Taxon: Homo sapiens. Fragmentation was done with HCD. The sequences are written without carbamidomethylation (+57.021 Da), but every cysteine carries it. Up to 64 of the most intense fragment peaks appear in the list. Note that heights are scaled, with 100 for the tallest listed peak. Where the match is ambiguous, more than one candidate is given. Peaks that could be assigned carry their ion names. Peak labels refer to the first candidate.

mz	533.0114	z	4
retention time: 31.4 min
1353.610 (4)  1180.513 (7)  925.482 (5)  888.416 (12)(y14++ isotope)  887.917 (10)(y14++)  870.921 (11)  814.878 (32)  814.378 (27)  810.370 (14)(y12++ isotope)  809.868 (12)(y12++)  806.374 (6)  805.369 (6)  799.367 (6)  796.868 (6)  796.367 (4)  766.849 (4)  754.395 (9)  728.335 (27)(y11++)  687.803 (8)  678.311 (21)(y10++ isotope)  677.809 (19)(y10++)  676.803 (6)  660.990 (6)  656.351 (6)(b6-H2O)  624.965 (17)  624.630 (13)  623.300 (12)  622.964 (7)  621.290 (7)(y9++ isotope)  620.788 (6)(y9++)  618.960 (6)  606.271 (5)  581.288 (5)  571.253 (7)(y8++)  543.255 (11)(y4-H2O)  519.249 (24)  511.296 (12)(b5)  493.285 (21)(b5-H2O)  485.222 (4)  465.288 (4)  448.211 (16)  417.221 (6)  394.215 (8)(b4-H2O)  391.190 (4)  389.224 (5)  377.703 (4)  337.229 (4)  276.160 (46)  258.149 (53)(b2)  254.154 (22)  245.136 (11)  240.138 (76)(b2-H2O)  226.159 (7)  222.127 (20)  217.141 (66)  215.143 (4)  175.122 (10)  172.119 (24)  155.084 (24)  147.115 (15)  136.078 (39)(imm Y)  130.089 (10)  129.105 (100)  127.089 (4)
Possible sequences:
1) EKPGVYTNVCRYTNWIQ[Deamidated] | 55%
2) EKPGVYTNVCRYTN[Deamidated]WIQ | 30%
Organism: Homo sapiens
Observed mass: 2128.016 Da